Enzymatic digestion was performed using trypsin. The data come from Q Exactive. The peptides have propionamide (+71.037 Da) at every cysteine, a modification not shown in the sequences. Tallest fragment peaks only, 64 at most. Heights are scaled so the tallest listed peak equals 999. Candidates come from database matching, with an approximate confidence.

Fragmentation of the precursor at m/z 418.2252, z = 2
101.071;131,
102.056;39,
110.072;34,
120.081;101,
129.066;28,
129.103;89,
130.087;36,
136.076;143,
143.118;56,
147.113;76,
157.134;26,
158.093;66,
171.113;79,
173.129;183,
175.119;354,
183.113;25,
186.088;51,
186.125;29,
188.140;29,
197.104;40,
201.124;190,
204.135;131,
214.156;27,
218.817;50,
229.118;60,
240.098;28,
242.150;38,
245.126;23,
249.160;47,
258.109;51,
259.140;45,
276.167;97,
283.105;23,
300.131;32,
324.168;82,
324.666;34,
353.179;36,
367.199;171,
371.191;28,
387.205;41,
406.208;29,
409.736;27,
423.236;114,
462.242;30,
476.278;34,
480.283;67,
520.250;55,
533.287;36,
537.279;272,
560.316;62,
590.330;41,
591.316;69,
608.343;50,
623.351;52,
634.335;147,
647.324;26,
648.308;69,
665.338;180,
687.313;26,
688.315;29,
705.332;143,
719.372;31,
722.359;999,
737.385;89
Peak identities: 101.071: Imm-Q, 120.081: Imm-F, 143.118: a_2, 158.093: y_1-NH3, 171.113: b_2, 175.119: y_1, 186.088: int(GQ), 245.126: y_2-NH3, 324.168: y_5-H2O++, 520.250: y_4-NH3, 537.279: y_4, 647.324: y_5-H2O, 648.308: y_5-NH3, 665.338: y_5, 705.332: y_6-NH3, 722.359: y_6
First choice: IGQQFSR
Certainty: highly likely
Calculated mass: 834.4348 Da
Matched intensity: 49%
Bonds covered: 4 of 6
Protein match: Uncharacterized protein (PIB30_115523, A0ABU6R345)
Residues: 43-49
Precursor neutral mass: 834.436 Da
Residues whose order the peaks leave open: Q4-S6